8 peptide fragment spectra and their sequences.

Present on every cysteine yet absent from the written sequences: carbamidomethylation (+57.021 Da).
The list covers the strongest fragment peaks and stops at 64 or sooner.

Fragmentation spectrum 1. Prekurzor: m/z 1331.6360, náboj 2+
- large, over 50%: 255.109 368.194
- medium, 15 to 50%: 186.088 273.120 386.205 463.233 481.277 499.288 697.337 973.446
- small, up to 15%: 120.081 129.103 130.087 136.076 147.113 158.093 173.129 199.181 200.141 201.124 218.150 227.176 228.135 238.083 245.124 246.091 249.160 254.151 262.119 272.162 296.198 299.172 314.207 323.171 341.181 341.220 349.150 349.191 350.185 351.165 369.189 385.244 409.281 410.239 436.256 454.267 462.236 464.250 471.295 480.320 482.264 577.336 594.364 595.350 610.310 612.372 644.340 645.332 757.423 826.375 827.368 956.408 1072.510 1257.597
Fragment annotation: 147.11 = y1+, 218.15 = y2+, 349.19 = y3+, 463.23 = y4+, 610.31 = y5+, 697.34 = y6+, 826.38 = y7+, 973.45 = y8+, 1072.51 = y9+, 1257.60 = y11+, 186.09 = b2+, 273.12 = b3+, 386.21 = b4+, 499.29 = b5+, 612.37 = b6+, 129.10 = y1-H2O+, 130.09 = y1-NH3+, 200.14 = y2-H2O+, 201.12 = y2-NH3+, 255.11 = b3-H2O+, 368.19 = b4-H2O+, 481.28 = b5-H2O+, 482.26 = b5-NH3+, 594.36 = b6-H2O+, 595.35 = b6-NH3+, 757.42 = b7-H2O+, 158.09 = a2+, 245.12 = a3+, 471.30 = a5+, 199.18 = internal II-CO, 227.18 = internal II, 228.14 = internal QV, 246.09 = internal NM, 254.15 = internal ASI-H2O, 262.12 = internal FN, 272.16 = internal ASI, 296.20 = internal SII-H2O, 314.21 = internal SII, 349.15 = internal SFN, 385.24 = internal ASII, 120.08 = immonium F, 136.08 = immonium Y
Match: NASIILYGDGASNQGQVFESFNMAK as its M+1 isotope
Certainty: 95%
PTMs: none | Intensity explained: 83% | Protein match: Pyruvate dehydrogenase E1 component subunit alpha (ace-2, Q7RYJ2) | Order not shown by the fragments: N1-A2, Y7-Q14, G15-Q16

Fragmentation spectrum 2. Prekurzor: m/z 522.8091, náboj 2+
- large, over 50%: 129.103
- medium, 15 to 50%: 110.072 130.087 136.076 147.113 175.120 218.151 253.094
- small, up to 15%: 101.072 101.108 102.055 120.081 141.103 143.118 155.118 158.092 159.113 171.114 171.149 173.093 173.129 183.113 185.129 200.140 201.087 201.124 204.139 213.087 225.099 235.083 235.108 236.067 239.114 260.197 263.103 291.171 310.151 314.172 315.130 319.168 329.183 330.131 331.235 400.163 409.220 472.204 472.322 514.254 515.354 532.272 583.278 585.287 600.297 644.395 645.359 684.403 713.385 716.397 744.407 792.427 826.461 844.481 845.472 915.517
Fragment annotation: 147.11 = y1+, 218.15 = y2+, 331.24 = y3+, 515.35 = y5+, 644.40 = y6+, 844.48 = y8+, 915.52 = y9+, 200.14 = b2+, 600.30 = b6+, 713.39 = b7+, 826.46 = b8+, 129.10 = y1-H2O+, 130.09 = y1-NH3+, 201.12 = y2-NH3+, 183.11 = b2-NH3+, 583.28 = b6-NH3+, 101.11 = a1+, 314.17 = internal EAL, 330.13 = internal AEE, 102.06 = immonium E
Match: KAAEEALLAK as its M+1 isotope
Certainty: 99%
PTMs: none | Intensity explained: 44% | Protein match: Large ribosomal subunit protein bL31m (mrpl36, Q1K7L7) | Order not shown by the fragments: A3-E4

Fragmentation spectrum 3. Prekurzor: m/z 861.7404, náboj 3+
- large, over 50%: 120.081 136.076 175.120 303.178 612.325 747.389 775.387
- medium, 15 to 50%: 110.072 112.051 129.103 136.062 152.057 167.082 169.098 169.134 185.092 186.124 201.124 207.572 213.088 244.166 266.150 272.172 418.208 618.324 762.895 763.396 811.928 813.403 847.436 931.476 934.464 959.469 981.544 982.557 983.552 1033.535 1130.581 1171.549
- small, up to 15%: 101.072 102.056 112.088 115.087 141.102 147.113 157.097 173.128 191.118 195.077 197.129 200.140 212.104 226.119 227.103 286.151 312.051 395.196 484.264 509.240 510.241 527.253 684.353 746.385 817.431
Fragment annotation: 175.12 = y1+, 303.18 = y2+, 418.21 = y3+, 266.15 = y4++, 618.32 = y5+, 746.39 = y6+, 847.44 = y7+, 934.46 = y8+, 1033.54 = y9+, 1130.58 = y10+, 484.26 = b4+, 612.33 = b5+, 775.39 = b6+, 959.47 = b8+, 1171.55 = b10+, 286.15 = y2-NH3+, 762.90 = y14-H3PO4++, 747.39 = a6+, 931.48 = a8+, 101.07 = immonium Q, 112.09 = immonium R-NH3, 136.08 = immonium Y, 763.40 = y14-H3PO4++ 13C
Match: RQQAQYPSPDIS[Phospho]PVSTQSIDQR as its M+2 isotope
Certainty: 98%
PTMs: phosphorylation on S12 | Intensity explained: 45% | Protein match: Uncharacterized protein (NCU04732, Q7S6H3) | Order not shown by the fragments: R1-A4, P7-S8, P9-D10, I11-S12

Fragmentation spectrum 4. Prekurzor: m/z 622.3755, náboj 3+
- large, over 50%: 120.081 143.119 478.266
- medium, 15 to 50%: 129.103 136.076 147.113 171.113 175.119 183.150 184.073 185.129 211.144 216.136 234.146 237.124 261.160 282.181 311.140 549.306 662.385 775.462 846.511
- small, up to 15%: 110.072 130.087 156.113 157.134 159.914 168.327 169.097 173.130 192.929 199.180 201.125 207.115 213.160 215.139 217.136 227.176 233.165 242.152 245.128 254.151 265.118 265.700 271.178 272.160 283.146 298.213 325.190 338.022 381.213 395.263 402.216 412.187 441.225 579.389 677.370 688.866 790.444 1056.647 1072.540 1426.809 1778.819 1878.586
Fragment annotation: 147.11 = y1+, 234.15 = y2+, 381.21 = y3+, 478.27 = y4+, 549.31 = y5+, 662.39 = y6+, 775.46 = y7+, 846.51 = y8+, 1056.65 = y10+, 171.11 = b2+, 272.16 = b3+, 129.10 = y1-H2O+, 130.09 = y1-NH3+, 216.14 = y2-H2O+, 254.15 = b3-H2O+, 677.37 = b6-H2O+, 790.44 = b7-H2O+, 143.12 = a2+, 157.13 = internal LA-CO, 169.10 = internal AP, 183.15 = internal LP-CO, 185.13 = internal LA, 199.18 = internal LL-CO, 211.14 = internal LP, 215.14 = internal IT, 217.14 = internal PF-CO, 227.18 = internal LL, 233.17 = internal FL-CO, 237.12 = internal TY-CO, 245.13 = internal PF, 261.16 = internal FL, 265.12 = internal TY, 282.18 = internal PLA, 283.15 = internal YF-CO, 298.21 = internal LAL, 311.14 = internal YF, 395.26 = internal LPLA, 412.19 = internal TYF, 579.39 = internal PLALLA, 120.08 = immonium F, 136.08 = immonium Y
Match: GITYFLLPLALLAPFSK as its M+1 isotope
Certainty: 99%
PTMs: none | Intensity explained: 83% | Protein match: RNA-3'-phosphate cyclase (NCU02675, Q7SH54) | Order not shown by the fragments: G1-I2, Y4-L7, P8-L9

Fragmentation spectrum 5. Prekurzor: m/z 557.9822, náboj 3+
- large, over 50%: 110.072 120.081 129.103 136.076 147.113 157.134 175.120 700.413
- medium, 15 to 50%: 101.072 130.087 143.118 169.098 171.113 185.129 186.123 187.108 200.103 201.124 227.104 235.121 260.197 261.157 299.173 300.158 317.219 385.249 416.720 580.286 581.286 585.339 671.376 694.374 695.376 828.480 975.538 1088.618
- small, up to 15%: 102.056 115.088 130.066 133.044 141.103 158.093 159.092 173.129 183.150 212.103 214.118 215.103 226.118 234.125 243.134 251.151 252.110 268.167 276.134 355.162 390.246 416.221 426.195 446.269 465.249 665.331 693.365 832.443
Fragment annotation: 175.12 = y1+, 390.25 = y3+, 700.41 = y6+, 828.48 = y7+, 975.54 = y8+, 1088.62 = y9+, 171.11 = b2+, 158.09 = y1-NH3+, 585.34 = y5-H2O+, 143.12 = a2+, 101.07 = immonium Q, 120.08 = immonium F
Match: VAAQNVLFQPNVSKR as its M+1 isotope
Certainty: 90%
PTMs: none | Intensity explained: 30% | Protein match: Nuclear pore complex subunit Nup192 (NCU00273, Q7RZU0) | Order not shown by the fragments: V1-A2, A3-V6, P10-V12, S13-K14

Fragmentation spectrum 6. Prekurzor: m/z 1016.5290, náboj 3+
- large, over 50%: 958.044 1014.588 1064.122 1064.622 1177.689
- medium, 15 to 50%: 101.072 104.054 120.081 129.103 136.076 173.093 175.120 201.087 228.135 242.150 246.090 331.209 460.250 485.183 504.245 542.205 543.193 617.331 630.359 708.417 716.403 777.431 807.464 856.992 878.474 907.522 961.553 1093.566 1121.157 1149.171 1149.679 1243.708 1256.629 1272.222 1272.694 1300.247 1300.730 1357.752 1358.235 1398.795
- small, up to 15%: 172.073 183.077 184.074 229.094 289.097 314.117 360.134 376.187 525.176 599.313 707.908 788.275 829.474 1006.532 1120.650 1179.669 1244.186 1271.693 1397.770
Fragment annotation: 175.12 = y1+, 331.21 = y3+, 460.25 = y4+, 630.36 = y6+, 777.43 = y7+, 878.47 = y8+, 1006.53 = y9+, 1093.57 = y10+, 1256.63 = y11+, 242.15 = b3+, 504.25 = b5+, 716.40 = b13++, 101.07 = a2+, 289.10 = internal ACG, 360.13 = internal ACGA, 376.19 = internal LFD, 617.33 = internal PYDKL, 120.08 = immonium F, 136.08 = immonium Y
Match: GALFDVPYDKLVIACGAYSQTFGIEGVR as its M+1 isotope
Certainty: 90%
PTMs: only the fixed ones | Intensity explained: 26% | Protein match: Pyridine nucleotide-disulfide oxidoreductase (ndi-1, Q7RXQ5) | Order not shown by the fragments: G1-L3, F4-D5, V6-I13, A14-A17, G23-I24, G26-V27

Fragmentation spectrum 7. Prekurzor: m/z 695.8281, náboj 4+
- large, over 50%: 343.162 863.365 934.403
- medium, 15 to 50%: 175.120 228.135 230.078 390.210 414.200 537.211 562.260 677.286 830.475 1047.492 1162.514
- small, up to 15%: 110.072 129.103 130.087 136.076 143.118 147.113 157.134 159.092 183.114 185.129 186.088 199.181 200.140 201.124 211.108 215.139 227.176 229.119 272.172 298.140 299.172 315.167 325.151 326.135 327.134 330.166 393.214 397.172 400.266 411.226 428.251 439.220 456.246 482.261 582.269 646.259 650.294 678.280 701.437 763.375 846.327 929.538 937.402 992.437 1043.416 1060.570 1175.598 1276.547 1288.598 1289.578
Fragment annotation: 175.12 = y1+, 537.21 = y4+, 650.29 = y5+, 763.38 = y6+, 1288.60 = y11+, 646.26 = b6+, 1043.42 = b10+, 110.07 = immonium H, 136.08 = immonium Y
Match: SYNHGSPANDVVIHPNQGEIISCDR as its M+1 isotope
Certainty: 85%
PTMs: only the fixed ones | Intensity explained: 11% | Protein match: WD-repeat protein pop3 (NCU04281, Q1K788) | Order not shown by the fragments: S1-S6, P7-D10, V11-H14, P15-E19, S22-D24

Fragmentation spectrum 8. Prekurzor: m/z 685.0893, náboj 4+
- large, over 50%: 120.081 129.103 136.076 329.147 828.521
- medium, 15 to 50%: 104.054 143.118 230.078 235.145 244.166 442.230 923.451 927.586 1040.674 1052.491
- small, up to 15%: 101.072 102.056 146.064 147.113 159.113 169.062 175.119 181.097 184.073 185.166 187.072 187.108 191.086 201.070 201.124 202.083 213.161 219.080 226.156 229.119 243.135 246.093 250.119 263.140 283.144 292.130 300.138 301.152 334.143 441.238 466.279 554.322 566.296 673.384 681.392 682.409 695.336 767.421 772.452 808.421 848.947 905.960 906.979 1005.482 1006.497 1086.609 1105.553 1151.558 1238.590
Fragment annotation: 147.11 = y1+, 244.17 = y2+, 673.38 = y6+, 772.45 = y7+, 1086.61 = y10+, 681.39 = y12++, 767.42 = y14++, 848.95 = y15++, 566.30 = y15+++, 905.96 = y16++, 187.07 = b2+, 334.14 = b3+, 129.10 = y1-H2O+, 226.16 = y2-H2O+, 169.06 = b2-H2O+, 1238.59 = b22-NH3++, 102.06 = a1+, 101.07 = immonium Q, 104.05 = immonium M, 120.08 = immonium F, 136.08 = immonium Y
Match: EGFYQGIMNYGDFKGEKVETAKPK as its M+1 isotope
Certainty: 85%
PTMs: none | Intensity explained: 38% | Protein match: Leucine--tRNA ligase, cytoplasmic (leu-6, P10857) | Order not shown by the fragments: E1-G2, Y4-M8, G11-D12, F13-K14, G15-K17, E19-K22

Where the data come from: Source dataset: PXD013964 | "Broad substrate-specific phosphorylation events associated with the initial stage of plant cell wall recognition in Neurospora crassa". Organism(s): Neurospora crassa. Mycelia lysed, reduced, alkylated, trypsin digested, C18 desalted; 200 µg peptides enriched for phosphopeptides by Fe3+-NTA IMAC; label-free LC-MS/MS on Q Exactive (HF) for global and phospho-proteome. Proteolysis: trypsin.